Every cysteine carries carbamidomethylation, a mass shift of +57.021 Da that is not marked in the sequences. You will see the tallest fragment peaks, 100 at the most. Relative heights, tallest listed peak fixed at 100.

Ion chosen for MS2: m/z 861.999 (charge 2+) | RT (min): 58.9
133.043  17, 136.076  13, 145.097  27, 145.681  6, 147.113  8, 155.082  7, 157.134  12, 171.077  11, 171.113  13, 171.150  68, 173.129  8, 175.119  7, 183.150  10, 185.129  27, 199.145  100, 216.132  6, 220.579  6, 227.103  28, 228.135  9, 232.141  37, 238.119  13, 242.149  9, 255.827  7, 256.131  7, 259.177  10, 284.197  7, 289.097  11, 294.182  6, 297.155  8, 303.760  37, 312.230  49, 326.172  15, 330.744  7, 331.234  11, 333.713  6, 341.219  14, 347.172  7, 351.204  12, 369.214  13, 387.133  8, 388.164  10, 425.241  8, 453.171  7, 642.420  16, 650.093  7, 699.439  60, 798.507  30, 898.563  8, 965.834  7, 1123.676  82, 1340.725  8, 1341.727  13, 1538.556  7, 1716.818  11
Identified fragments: 133.04 Imm-C(cam), 147.11 y1, 155.08 GP internal, 157.13 LA-CO internal, 171.15 a2, 185.13 LA internal, 199.15 b2, 227.10 PE internal, 238.12 GPT-H2O internal, 242.15 LAG internal, 256.13 GPT internal, 284.20 VLA internal, 289.10 AGC internal, 312.23 b3, 326.17 PEV internal, 331.23 y3, 341.22 VLAG internal, 369.21 GPTL internal, 387.13 CPE internal, 425.24 PEVV internal, 642.42 y6, 699.44 y7, 798.51 y8, 1123.68 y11, 1340.73 y13, 1341.73 y13 isotope
Leading candidate: VVLAGCPEVVGPTLLAK - 0.99
Modifications: only the fixed ones | Chemical formula: C78H135N19O22S | Explained intensity: 67% | Backbone bonds with an ion: 9 of 16 | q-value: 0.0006 | Residues whose order the peaks leave open: G5-C6, P7-V9, P12-L14, L15-A16

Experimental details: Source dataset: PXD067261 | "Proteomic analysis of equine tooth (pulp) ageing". Taxon: Equus caballus. Experimental condition: material: dental pulp of cheek tooth; extract: guanidine hydrochloride extract. The proteins underwent trypsin digestion. The experiment used Q Exactive HF as its mass spectrometer.